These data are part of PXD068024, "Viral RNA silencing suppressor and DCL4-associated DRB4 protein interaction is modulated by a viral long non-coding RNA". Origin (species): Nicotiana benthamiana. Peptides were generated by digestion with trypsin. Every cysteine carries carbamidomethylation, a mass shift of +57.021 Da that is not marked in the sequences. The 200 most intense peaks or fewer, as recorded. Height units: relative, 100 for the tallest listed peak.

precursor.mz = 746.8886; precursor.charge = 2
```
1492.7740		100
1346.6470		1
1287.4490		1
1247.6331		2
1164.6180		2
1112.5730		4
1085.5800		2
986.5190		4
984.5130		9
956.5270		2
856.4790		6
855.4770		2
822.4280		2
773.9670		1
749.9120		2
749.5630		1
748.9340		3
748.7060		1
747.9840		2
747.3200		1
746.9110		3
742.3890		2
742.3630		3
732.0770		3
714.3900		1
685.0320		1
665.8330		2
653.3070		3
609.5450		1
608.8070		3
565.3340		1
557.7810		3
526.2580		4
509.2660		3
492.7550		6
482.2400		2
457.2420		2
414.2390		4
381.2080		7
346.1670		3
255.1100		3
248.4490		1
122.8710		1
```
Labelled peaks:
381.2080 y3 +YAK
509.2660 y4 +Q
1164.6180 y10
742.3890 b7
855.4770 b8 +L
984.5130 b9 +E
492.7550 b9(2+)
1112.5730 b10 +Q
1346.6470 b12 +YA
1492.7740 precursor
Candidates, best first:
1) GRDINSVLEQYAK (confidence 0.99)
Modified residues: none | Calculated mass: 1491.7682 Da | Precursor mass error: -3.7 ppm | Matched intensity: 66% | Cleavages seen: 6 of 12 | Precursor neutral mass: 1491.763 Da | Order taken from the database: G1-D3, I4-V7, Y11-A12